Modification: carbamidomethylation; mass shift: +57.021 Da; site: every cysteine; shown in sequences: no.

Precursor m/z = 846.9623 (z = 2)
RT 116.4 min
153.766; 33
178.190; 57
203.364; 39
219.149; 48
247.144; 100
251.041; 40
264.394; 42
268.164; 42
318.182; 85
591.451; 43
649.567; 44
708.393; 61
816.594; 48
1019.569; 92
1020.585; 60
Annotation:
a2: 219.149
b2: 247.144
b3: 318.182
y6: 708.393
y9: 1019.569
Top hit: VFAIQDPTLPLTSYK (prob. 90%)
Molecular formula: C80H125N17O23
Calculated mass: 1691.9134 Da
Mass error: -2.0 ppm
Matched intensity: 46%
Source protein: Phosphoinositide 3-kinase regulatory subunit 4 (PIK3R4, Q99570)
Protein positions: 54-68
Taxon: Homo sapiens
Neutral mass: 1691.910 Da
Order not fixed by the main ion series: V1-F2, I4-D6, P7-L9, P10-K15

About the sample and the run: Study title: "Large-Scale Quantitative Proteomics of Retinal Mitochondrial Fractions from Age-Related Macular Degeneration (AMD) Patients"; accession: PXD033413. The sample was taken from Homo sapiens. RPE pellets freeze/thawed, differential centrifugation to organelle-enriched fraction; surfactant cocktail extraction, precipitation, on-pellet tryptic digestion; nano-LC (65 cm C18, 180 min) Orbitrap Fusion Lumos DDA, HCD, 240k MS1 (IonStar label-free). Experimental condition: material: retinal pigment epithelium, organelle-enriched fraction; clinical group: early AMD (Minnesota Grading System stage 2). Digestion enzyme: trypsin. The measurements were made on Orbitrap Fusion Lumos.